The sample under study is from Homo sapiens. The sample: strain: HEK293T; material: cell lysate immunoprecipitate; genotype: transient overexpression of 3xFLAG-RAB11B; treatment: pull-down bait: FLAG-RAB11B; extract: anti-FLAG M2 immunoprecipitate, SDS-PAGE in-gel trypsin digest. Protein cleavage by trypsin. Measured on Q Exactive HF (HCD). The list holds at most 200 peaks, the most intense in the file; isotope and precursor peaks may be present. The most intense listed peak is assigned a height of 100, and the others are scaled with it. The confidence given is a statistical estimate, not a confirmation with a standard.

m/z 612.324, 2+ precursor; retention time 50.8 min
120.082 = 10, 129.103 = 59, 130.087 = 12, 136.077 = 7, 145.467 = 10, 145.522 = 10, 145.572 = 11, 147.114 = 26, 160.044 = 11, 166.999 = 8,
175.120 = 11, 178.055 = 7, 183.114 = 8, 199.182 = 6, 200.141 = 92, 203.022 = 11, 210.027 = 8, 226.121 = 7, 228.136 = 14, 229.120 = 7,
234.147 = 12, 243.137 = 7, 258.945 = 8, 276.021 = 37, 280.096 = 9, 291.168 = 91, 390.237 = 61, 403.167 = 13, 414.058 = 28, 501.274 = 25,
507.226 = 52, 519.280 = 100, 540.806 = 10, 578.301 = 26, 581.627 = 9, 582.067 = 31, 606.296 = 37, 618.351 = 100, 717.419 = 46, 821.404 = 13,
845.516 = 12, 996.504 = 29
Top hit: NIC[+47.9847]KVVEVGSK
Probability: 90%
PTMs: trioxidation on C3 | Monoisotopic mass: 1222.6227 Da | Intensity explained: 74% | Protein match: Pyruvate kinase PKM (PKM, P14618) | Residues: 163-173 | Species: Homo sapiens
Fragment assignments:
ion	m/z
y1-H2O	129.103
y1-NH3	130.087
y1	147.114
a2	200.141
b2	228.136
int. VE	229.120
y2	234.147
int. C[+47.9847]K	280.096
y3	291.168
y4	390.237
y5-H2O	501.274
b4	507.226
y5	519.280
a5	578.301
b5	606.296
y6	618.351
y7	717.419
y8	845.516
y9	996.504